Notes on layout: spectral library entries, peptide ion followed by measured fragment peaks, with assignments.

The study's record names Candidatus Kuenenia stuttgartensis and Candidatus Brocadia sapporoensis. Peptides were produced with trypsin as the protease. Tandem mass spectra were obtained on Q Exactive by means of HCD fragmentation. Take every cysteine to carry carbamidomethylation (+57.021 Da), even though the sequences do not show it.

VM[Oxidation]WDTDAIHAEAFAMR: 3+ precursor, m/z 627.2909
- 130.066 : 77
- 132.081 : 24
- 155.118 : 89
- 158.094 : 22 [y1-NH3+]
- 159.092 : 130 [immonium W]
- 166.087 : 999
- 170.061 : 32
- 175.120 : 124 [y1+]
- 181.109 : 23 [HA-CO internal]
- 183.113 : 85 [b2-CH4SO+]
- 199.088 : 22
- 209.104 : 70 [HA internal]
- 217.083 : 56 [DT internal]
- 230.085 : 94
- 242.130 : 32
- 247.112 : 145 [b2+]
- 251.151 : 19 [IH internal]
- 270.127 : 20
- 285.088 : 45
- 288.120 : 66 [TDA internal]
- 289.134 : 34 [y2-NH3+]
- 302.115 : 47 [WD internal]
- 306.129 : 50 [M[Oxidation]W-CO internal]
- 306.162 : 20 [y2+]
- 314.098 : 24 [DTD-H2O internal]
- 322.188 : 25 [AIH internal]
- 332.110 : 69 [DTD internal]
- 334.123 : 25 [M[Oxidation]W internal]
- 338.147 : 17 [HAE internal]
- 360.171 : 18 [y3-NH3+]
- 377.198 : 34 [y3+]
- 385.141 : 22
- 403.148 : 105 [DTDA internal]
- 466.726 : 226 [y8++]
- 501.164 : 33
- 516.232 : 21
- 518.188 : 21 [WDTD internal]
- 523.270 : 20 [y9++]
- 524.268 : 56 [y4+]
- 558.786 : 36 [y10++]
- 561.233 : 20
- 589.226 : 40
- 595.304 : 143 [y5+]
- 616.300 : 17 [y11++]
- 666.824 : 49 [y12++]
- 706.335 : 24 [y6-H2O+]
- 715.331 : 18 [y13-H2O++]
- 724.345 : 245 [y6+]
- 758.332 : 17
- 771.334 : 26 [b7-CH4SO+]
- 785.346 : 17
- 795.384 : 397 [y7+]
- 808.865 : 39 [y14-NH3++]
- 817.376 : 30 [y14++]
- 817.878 : 37 [y14++ 13C]
- 839.372 : 17
- 884.418 : 28 [b8-CH4SO+]
- 915.415 : 21 [y8-NH3+]
- 932.443 : 404 [y8+]
- 1045.527 : 83 [y9+]
- 1116.568 : 42 [y10+]
- 1231.596 : 29 [y11+]
- 1332.649 : 30 [y12+]
- 1447.673 : 21 [y13+]
Confidence: 99%

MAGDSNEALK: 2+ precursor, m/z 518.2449
- 72.082 : 158
- 72.144 : 76
- 74.061 : 96
- 84.046 : 47 [immonium E-H2O]
- 84.082 : 423 [immonium K-NH3]
- 86.097 : 383 [immonium L/I]
- 91.058 : 36
- 101.072 : 123
- 102.056 : 38 [immonium E]
- 104.054 : 890 [immonium M]
- 110.072 : 104
- 120.081 : 50
- 127.087 : 36
- 129.067 : 37
- 129.103 : 594 [y1-H2O+]
- 130.069 : 318
- 130.086 : 106 [y1-NH3+]
- 136.076 : 85
- 141.103 : 53
- 143.119 : 61
- 147.113 : 238 [y1+]
- 149.010 : 80
- 149.046 : 44
- 157.134 : 96
- 158.064 : 62
- 167.056 : 159
- 173.129 : 999
- 175.091 : 658 [a2+]
- 175.120 : 100
- 184.047 : 43
- 201.124 : 191
- 203.086 : 208 [b2+]
- 239.095 : 52
- 240.090 : 48
- 242.187 : 38 [y2-H2O+]
- 244.095 : 50 [AGD internal]
- 248.161 : 94
- 255.114 : 191
- 256.120 : 50
- 257.162 : 50
- 258.183 : 53
- 260.198 : 85 [y2+]
- 275.209 : 48
- 276.168 : 45
- 285.157 : 96
- 299.063 : 375
- 304.162 : 108
- 331.235 : 89 [y3+]
- 344.977 : 86
- 347.230 : 96
- 359.030 : 51
- 384.224 : 39
- 402.162 : 41 [SNEA internal]
- 413.226 : 36
- 415.036 : 40
- 509.206 : 77
- 557.188 : 48
- 631.380 : 384
- 661.353 : 92 [y6+]
- 761.393 : 49
- 763.299 : 91
- 833.403 : 209 [y8+]
- 904.438 : 150 [y9+]
- 908.451 : 49
Confidence: 99%

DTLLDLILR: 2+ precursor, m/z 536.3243
- 120.081 : 15
- 124.112 : 15
- 126.055 : 135
- 129.066 : 37
- 129.102 : 23
- 144.065 : 401
- 149.044 : 51
- 153.065 : 43
- 153.582 : 15
- 156.113 : 51
- 157.108 : 28 [y1-H2O+]
- 158.092 : 60 [y1-NH3+]
- 167.055 : 82
- 170.092 : 42
- 171.076 : 87
- 175.118 : 447 [y1+]
- 187.144 : 91 [TL-CO internal]
- 189.086 : 564 [a2+]
- 197.128 : 22 [TL-H2O internal]
- 198.087 : 24
- 199.071 : 398 [b2-H2O+]
- 199.180 : 254 [LL-CO internal]
- 201.123 : 52 [LD-CO internal]
- 215.138 : 38 [TL internal]
- 217.081 : 379 [b2+]
- 220.581 : 14
- 220.584 : 15
- 220.586 : 13
- 223.063 : 24
- 225.042 : 26
- 227.175 : 123 [LL internal]
- 229.118 : 143 [LD internal]
- 239.094 : 57
- 271.175 : 194 [y2-NH3+]
- 281.050 : 57
- 284.160 : 172
- 286.139 : 13
- 288.202 : 164 [y2+]
- 297.180 : 13
- 299.061 : 385
- 312.154 : 516 [b3-H2O+]
- 314.207 : 15
- 330.165 : 96 [b3+]
- 342.201 : 354 [LLD internal]
- 344.975 : 45
- 359.027 : 61
- 384.259 : 72 [y3-NH3+]
- 401.286 : 195 [y3+]
- 415.035 : 76
- 425.238 : 13 [b4-H2O+]
- 427.182 : 19
- 427.290 : 41
- 443.249 : 24 [b4+]
- 455.285 : 80 [LLDL internal]
- 470.349 : 21
- 497.343 : 24 [y4-NH3+]
- 514.370 : 748 [y4+]
- 568.369 : 14
- 611.385 : 16 [y5-H2O+]
- 612.370 : 54 [y5-NH3+]
- 629.396 : 999 [y5+]
- 742.480 : 824 [y6+]
- 836.183 : 17
- 855.563 : 299 [y7+]
Confidence: 99%

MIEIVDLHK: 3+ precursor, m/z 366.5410
- 84.045 : 47 [immonium E-H2O]
- 84.082 : 261 [immonium K-NH3]
- 85.011 : 79
- 86.097 : 999 [immonium L/I]
- 88.040 : 35 [immonium D]
- 102.056 : 72 [immonium E]
- 104.054 : 404 [immonium M]
- 110.072 : 301 [immonium H]
- 111.045 : 174
- 114.092 : 62
- 115.087 : 38
- 118.999 : 50
- 120.081 : 198
- 129.066 : 42
- 129.103 : 194 [y1-H2O+]
- 130.066 : 24
- 130.087 : 89 [y1-NH3+]
- 134.994 : 38
- 136.076 : 57
- 141.103 : 20
- 143.119 : 21
- 147.113 : 123 [y1+]
- 149.010 : 25
- 156.078 : 71
- 159.092 : 25
- 161.010 : 24
- 166.062 : 21
- 169.135 : 21
- 172.116 : 172
- 175.120 : 84
- 179.020 : 60
- 183.150 : 21
- 185.166 : 24
- 197.129 : 142
- 199.133 : 40 [y3++]
- 201.125 : 29
- 205.138 : 378
- 215.140 : 267 [IE-CO internal]
- 217.138 : 375 [a2+]
- 230.122 : 33
- 234.124 : 24
- 243.135 : 126 [IE internal]
- 245.132 : 101 [b2+]
- 251.151 : 94 [LH internal]
- 260.200 : 26
- 266.162 : 118 [y2-H2O+]
- 269.163 : 30
- 284.173 : 166 [y2+]
- 296.133 : 92
- 326.173 : 26
- 338.185 : 23
- 348.167 : 33
- 374.176 : 88 [b3+]
- 397.258 : 82 [y3+]
- 401.223 : 69
- 419.244 : 26
- 433.257 : 30
- 465.247 : 34 [VDLH internal]
- 476.254 : 22 [b8++]
- 512.284 : 117 [y4+]
- 516.299 : 48
- 611.353 : 81 [y5+]
- 724.433 : 38 [y6+]
- 853.470 : 25
Confidence: 99%

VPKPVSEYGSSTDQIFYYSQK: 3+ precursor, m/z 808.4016
- 169.134 : 215 [a2+]
- 171.077 : 97 [ST-H2O internal]
- 173.129 : 56
- 189.088 : 113 [ST internal]
- 197.129 : 214 [b2+]
- 199.072 : 56 [SE-H2O internal]
- 201.124 : 127
- 214.156 : 53
- 216.099 : 132 [SQ internal]
- 217.083 : 187 [SE internal]
- 221.093 : 54 [YG internal]
- 226.156 : 464 [PK internal]
- 240.135 : 64
- 244.094 : 192 [DQ internal]
- 257.162 : 116 [y2-H2O+]
- 258.145 : 210 [y2-NH3+]
- 261.161 : 74 [IF internal]
- 275.172 : 132 [y2+]
- 283.145 : 150 [FY-CO internal]
- 284.164 : 52 [PVS internal]
- 299.140 : 66 [YY-CO internal]
- 309.157 : 61
- 311.140 : 190 [FY internal]
- 314.209 : 105
- 325.225 : 135 [b3+]
- 327.133 : 80 [YY internal]
- 345.142 : 87 [TDQ internal]
- 353.219 : 55
- 357.178 : 57 [DQI internal]
- 362.205 : 670 [y3+]
- 396.154 : 60
- 413.206 : 123 [PVSE internal]
- 422.279 : 74 [b4+]
- 424.224 : 59 [IFY internal]
- 474.204 : 62 [FYY internal]
- 497.285 : 128
- 507.260 : 84 [y4-H2O+]
- 521.346 : 106 [b5+]
- 525.269 : 545 [y4+]
- 576.273 : 72 [PVSEY internal]
- 624.793 : 52
- 633.296 : 63
- 638.357 : 79 [PKPVSE internal]
- 671.305 : 57 [y5-NH3+]
- 674.326 : 77 [b13++]
- 688.333 : 533 [y5+]
- 688.819 : 55
- 737.425 : 178 [b7+]
- 801.416 : 81
- 835.401 : 999 [y6+]
- 858.441 : 55
- 900.487 : 124 [b8+]
- 948.486 : 300 [y7+]
- 957.510 : 115 [b9+]
- 1026.530 : 52 [b10-H2O+]
- 1044.540 : 117 [b10+]
- 1056.495 : 85
- 1059.518 : 151 [y8-NH3+]
- 1076.547 : 98 [y8+]
- 1131.571 : 64 [b11+]
- 1191.573 : 124 [y9+]
- 1203.561 : 99
- 1347.653 : 76 [b13+]
- 1475.707 : 66 [b14+]
Confidence: 99%